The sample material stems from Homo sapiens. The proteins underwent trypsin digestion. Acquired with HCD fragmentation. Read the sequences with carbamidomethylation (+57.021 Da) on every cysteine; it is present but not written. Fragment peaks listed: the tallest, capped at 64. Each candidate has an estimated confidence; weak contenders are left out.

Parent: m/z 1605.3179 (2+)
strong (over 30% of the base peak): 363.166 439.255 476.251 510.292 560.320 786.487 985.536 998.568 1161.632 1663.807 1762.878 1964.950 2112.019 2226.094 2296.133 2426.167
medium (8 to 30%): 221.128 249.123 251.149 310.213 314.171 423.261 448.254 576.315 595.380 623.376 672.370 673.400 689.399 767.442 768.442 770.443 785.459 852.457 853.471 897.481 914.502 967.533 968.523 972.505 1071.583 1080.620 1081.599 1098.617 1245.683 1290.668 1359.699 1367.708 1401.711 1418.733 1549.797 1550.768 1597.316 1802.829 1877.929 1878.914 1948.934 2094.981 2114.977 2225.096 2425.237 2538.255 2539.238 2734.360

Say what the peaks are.
y8 = 998.568, y16 = 1964.950, y17 = 2112.019, b3 = 363.166, y4 = 560.320, y18 iso1 = 2226.094, y9 = 1161.632, y13 = 1663.807, int PVLEA = 510.292, y14 = 1762.878, b9 = 985.536, y6 = 786.487, y19 = 2296.133, int PVLE = 439.255, b4 = 476.251, b10 = 1098.617, int PVLEAL = 623.376, y21 iso1 = 2539.238, y18 = 2225.096, b2 = 249.123, b8 = 914.502, y15 = 1877.929, y10 = 1290.668, b6 = 672.370, y23 = 2734.360, y23 2+ = 1367.708, a2 = 221.128, y5 = 673.400, int LPV = 310.213, y11 = 1418.733, b7 = 785.459, b9-NH3 = 968.523, y12 = 1549.797, a4 = 448.254, int PDLIHI = 689.399, y11-NH3 = 1401.711, b11 = 1245.683, b9-H2O = 967.533, int IH = 251.149, b10-NH3 = 1081.599, int PDLIH = 576.315, y21 = 2538.255, b8-NH3 = 897.481, b10-H2O = 1080.620, y17-NH3 = 2094.981, int LEA = 314.171, y3 = 423.261, b7-NH3 = 768.442, b7-H2O = 767.442

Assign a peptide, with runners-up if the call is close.
  TFNLPVLEALFSDVNMQEYPDLIHIYK (very high, 99%)

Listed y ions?
y3, y4, y5, y6, y8, y9, y10, y11, y12, y13, y14, y15, y16, y17, y18, y19, y21 and y23.

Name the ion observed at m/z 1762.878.
m/z: 1762.878 | Ion: y14 | Description: the last 14 residues (VNMQEYPDLIHIYK), charge 1+